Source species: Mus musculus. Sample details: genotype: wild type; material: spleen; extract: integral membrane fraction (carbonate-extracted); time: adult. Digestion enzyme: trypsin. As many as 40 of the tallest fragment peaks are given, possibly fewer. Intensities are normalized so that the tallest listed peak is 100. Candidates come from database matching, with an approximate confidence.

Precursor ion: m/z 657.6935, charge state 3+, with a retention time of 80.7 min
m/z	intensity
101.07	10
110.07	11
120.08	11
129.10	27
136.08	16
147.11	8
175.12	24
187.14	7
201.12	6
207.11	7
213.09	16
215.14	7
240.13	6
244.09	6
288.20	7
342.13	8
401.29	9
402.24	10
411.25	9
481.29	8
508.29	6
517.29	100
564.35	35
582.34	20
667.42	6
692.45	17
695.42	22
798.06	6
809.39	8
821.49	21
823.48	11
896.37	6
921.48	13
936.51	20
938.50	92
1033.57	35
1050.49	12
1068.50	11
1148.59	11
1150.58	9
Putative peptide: RPQVTLQDPDEKYLLR
Confidence: 0.99
Formula: C87H143N25O27
Share of listed intensity explained: 83%
Cleavages seen: 12 of 15
Protein's organism: Mus musculus
Measured neutral mass: 1970.059 Da
Order not fixed by the main ion series: R1-V4
Fragment assignments: 517.29: y8++, 938.50: b8, 564.35: y4, 1033.57: y8, 175.12: y1, 695.42: b6, 821.49: y6, 936.51: y7, 582.34: b5, 692.45: y5, 213.09: int(DP), 136.08: imm(Y), 921.48: b8-NH3, 823.48: b7, 1148.59: y9, 402.24: y6-H2O++, 101.07: imm(Q), 411.25: y6++, 1150.58: b10, 401.29: y3, 342.13: int(PDE), 481.29: b4, 187.14: int(TL-CO), 288.20: y2, 215.14: int(TL), 508.29: y8-H2O++, 244.09: int(QD), 667.42: a6, 201.12: int(VT)